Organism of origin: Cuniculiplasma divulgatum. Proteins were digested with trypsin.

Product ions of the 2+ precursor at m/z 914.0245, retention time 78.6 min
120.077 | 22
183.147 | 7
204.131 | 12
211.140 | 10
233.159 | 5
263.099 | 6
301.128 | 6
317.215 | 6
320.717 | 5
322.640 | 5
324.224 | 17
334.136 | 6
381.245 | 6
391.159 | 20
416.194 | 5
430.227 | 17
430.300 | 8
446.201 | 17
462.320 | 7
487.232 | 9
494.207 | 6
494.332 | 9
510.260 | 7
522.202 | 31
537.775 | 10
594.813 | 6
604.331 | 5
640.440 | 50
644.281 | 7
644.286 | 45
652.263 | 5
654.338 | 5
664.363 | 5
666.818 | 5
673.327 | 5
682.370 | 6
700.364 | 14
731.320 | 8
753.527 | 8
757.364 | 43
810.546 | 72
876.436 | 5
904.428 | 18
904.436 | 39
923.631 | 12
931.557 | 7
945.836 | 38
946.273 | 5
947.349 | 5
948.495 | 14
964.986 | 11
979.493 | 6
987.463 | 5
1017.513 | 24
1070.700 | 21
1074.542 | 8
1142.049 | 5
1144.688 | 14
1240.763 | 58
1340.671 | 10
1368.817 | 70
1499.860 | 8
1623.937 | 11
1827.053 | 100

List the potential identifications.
{"HYSAQGLFIGLPILIGK": "secure, 99%"}

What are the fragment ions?
204.131 = y2; 317.215 = y3; 430.300 = y4; 640.440 = y6; 753.527 = y7; 810.546 = y8; 923.631 = y9; 462.320 = y9 2+; 1070.700 = y10; 301.128 = b2; 644.281 = b6; 757.364 = b7; 904.428 = b8; 1017.513 = b9; 1074.542 = b10; 537.775 = b10 2+; 1623.937 = b15; 876.436 = a8; 1827.053 = precursor; 494.332 = int PILIG

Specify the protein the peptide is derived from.
Malate dehydrogenase (CPM_0403, A0A1N5T270), residues 266 to 282.